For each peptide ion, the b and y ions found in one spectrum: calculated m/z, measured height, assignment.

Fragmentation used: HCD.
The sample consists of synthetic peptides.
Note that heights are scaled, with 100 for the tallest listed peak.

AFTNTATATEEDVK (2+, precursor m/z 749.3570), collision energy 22
147.113;13 <y1>
219.113;38 <b2>
246.181;15 <y2>
320.160;25 <b3>
361.208;7 <y3>
434.203;10 <b4>
490.251;13 <y4>
532.759;1 <y10++>
535.251;33 <b5>
589.780;3 <y11++>
606.288;27 <b6>
619.293;16 <y5>
640.304;66 <y12++>
707.336;9 <b7>
713.838;9 <y13++>
720.341;42 <y6>
778.373;8 <b8>
791.378;47 <y7>
879.421;4 <b9>
892.426;100 <y8>
963.463;80 <y9>
1008.463;2 <b10>
1064.511;40 <y10>
1137.506;3 <b11>
1178.554;32 <y11>
1252.533;5 <b12>
1279.601;28 <y12>
1351.601;3 <b13>

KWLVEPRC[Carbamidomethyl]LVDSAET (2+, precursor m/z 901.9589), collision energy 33
120.066;25 <y1>
249.108;8 <y2>
315.182;39 <b2>
428.266;39 <b3>
527.334;29 <b4>
591.826;10 <b9++>
656.377;28 <b5>
698.874;47 <b11++>
742.390;37 <b12++>
777.909;40 <b13++>
842.430;41 <b14++>
1147.541;100 <y10>
1182.645;7 <b9>
1276.584;34 <y11>
1281.714;7 <b10>
1375.652;33 <y12>
1396.741;9 <b11>
1488.736;28 <y13>

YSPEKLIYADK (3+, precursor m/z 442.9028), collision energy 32
147.113;53 <y1>
248.624;3 <y4++>
251.103;47 <b2>
262.140;69 <y2>
333.177;57 <y3>
416.234;1 <b7++>
425.755;9 <y7++>
477.198;1 <b4>
490.277;7 <y8++>
496.240;100 <y4>
538.803;80 <y9++>
582.319;24 <y10++>
605.293;1 <b5>
609.324;47 <y5>
718.377;6 <b6>
722.408;50 <y6>
831.461;2 <b7>
850.503;46 <y7>
979.546;28 <y8>

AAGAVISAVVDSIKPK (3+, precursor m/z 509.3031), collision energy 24
143.081;25 <b2>
147.113;1 <y1>
200.103;8 <b3>
244.166;5 <y2>
271.140;9 <b4>
286.692;1 <y5++>
344.205;1 <y6++>
370.208;5 <b5>
372.261;2 <y3>
393.740;2 <y7++>
443.274;1 <y8++>
478.792;2 <y9++>
483.293;1 <b6>
485.345;1 <y4>
522.308;9 <y10++>
572.377;2 <y5>
578.850;27 <y11++>
628.385;25 <y12++>
641.362;1 <b8>
663.903;7 <y13++>
687.404;5 <y6>
692.414;100 <y14++>
727.932;14 <y15++>
740.430;1 <b9>
786.472;5 <y7>
839.499;1 <b10>
885.540;2 <y8>
956.578;2 <y9>
1043.609;4 <y10>
1156.694;1 <y11>

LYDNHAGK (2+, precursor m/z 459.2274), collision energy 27
147.113;3 <y1>
204.134;6 <y2>
275.171;6 <y3>
277.155;15 <b2>
321.154;2 <y6++>
402.685;31 <y7++>
412.230;6 <y4>
526.273;11 <y5>
641.300;100 <y6>
643.283;2 <b5>
714.321;2 <b6>
804.363;60 <y7>

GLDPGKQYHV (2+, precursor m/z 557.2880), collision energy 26
171.113;13 <b2>
255.145;6 <y2>
286.140;15 <b3>
337.685;1 <y5++>
366.195;1 <y6++>
414.722;100 <y7++>
418.208;2 <y3>
472.235;22 <y8++>
498.749;21 <b9++>
528.777;2 <y9++>
546.267;2 <y4>
674.362;2 <y5>
696.367;1 <b7>
731.383;4 <y6>
828.436;34 <y7>
859.431;8 <b8>
943.463;8 <y8>
996.490;1 <b9>

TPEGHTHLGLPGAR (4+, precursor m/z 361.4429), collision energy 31
175.119;39 <y1>
199.108;15 <b2>
200.619;70 <y4++>
246.156;13 <y2>
303.178;100 <y3>
328.150;2 <b3>
380.672;19 <b7++>
400.230;98 <y4>
437.214;7 <b8++>
465.725;15 <b9++>
522.231;5 <b5>
570.336;10 <y6>
623.278;4 <b6>
683.420;3 <y7>
760.337;12 <b7>
820.479;4 <y8>
930.443;3 <b9>

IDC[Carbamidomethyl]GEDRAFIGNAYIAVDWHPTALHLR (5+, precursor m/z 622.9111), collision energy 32
175.119;13 <y1>
229.118;14 <b2>
288.203;4 <y2>
389.149;6 <b3>
404.245;9 <y7++>
415.888;1 <y10+++>
423.674;1 <b7++>
425.262;7 <y3>
448.911;3 <y11+++>
459.193;3 <b8++>
472.775;23 <y8++>
532.727;12 <b9++>
538.346;3 <y4>
565.815;22 <y9++>
589.269;6 <b10++>
609.383;3 <y5>
617.780;6 <b11++>
623.328;95 <y10++>
672.862;27 <y11++>
674.801;18 <b12++>
708.381;77 <y12++>
710.320;30 <b13++>
764.923;38 <y13++>
791.851;2 <b14++>
807.484;100 <y7>
846.454;7 <y14++>
917.378;3 <b8>
944.542;15 <y8>
1064.447;12 <b9>
1130.622;3 <y9>
1177.531;6 <b10>
1234.552;5 <b11>
1245.649;3 <y10>
1419.632;5 <b13>

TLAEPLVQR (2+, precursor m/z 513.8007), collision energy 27
175.119;2 <y1>
215.139;48 <b2>
258.169;1 <y4++>
286.176;21 <b3>
303.178;3 <y2>
306.695;15 <y5++>
371.216;1 <y6++>
402.246;2 <y3>
406.735;1 <y7++>
415.219;11 <b4>
463.277;2 <y8++>
512.271;1 <b5>
515.330;2 <y4>
612.383;82 <y5>
625.356;1 <b6>
724.424;1 <b7>
741.425;22 <y6>
812.462;100 <y7>
925.547;1 <y8>

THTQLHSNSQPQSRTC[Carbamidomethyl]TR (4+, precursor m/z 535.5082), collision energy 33
239.114;57 <b2>
359.685;14 <b6++>
503.248;38 <y8++>
520.243;32 <y13+++>
557.938;11 <y14+++>
567.278;15 <y9++>
567.768;9 <b10++>
610.794;32 <y10++>
634.306;86 <y16+++>
667.815;39 <y11++>
679.993;11 <y17+++>
711.331;100 <y12++>
779.861;22 <y13++>
836.403;17 <y14++>

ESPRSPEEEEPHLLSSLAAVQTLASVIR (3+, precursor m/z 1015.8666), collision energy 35
175.119;23 <y1>
217.082;4 <b2>
288.203;2 <y2>
387.271;3 <y3>
470.236;8 <b4>
474.303;9 <y4>
521.228;7 <b9++>
545.341;7 <y5>
557.268;4 <b5>
585.749;10 <b10++>
634.276;8 <b11++>
658.425;10 <y6>
702.805;100 <b12++>
759.347;32 <b13++>
759.472;11 <y7>
783.363;10 <b7>
815.889;19 <b14++>
887.531;26 <y8>
902.921;5 <b16++>
912.406;18 <b8>
959.463;4 <b17++>
986.599;25 <y9>
994.982;6 <b18++>
1030.500;4 <b19++>
1041.448;29 <b9>
1057.636;34 <y10>
1128.674;51 <y11>
1170.491;88 <b10>
1241.758;14 <y12>
1267.544;11 <b11>
1328.790;21 <y13>
1404.603;6 <b12>
1415.822;48 <y14>
1528.906;30 <y15>
1641.990;10 <y16>

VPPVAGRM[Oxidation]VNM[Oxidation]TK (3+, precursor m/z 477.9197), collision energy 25
147.113;1 <y1>
197.128;12 <b2>
248.160;1 <y2>
294.181;1 <b3>
484.736;1 <y8++>
520.255;2 <y9++>
569.789;3 <y10++>
618.315;100 <y11++>
666.842;9 <y12++>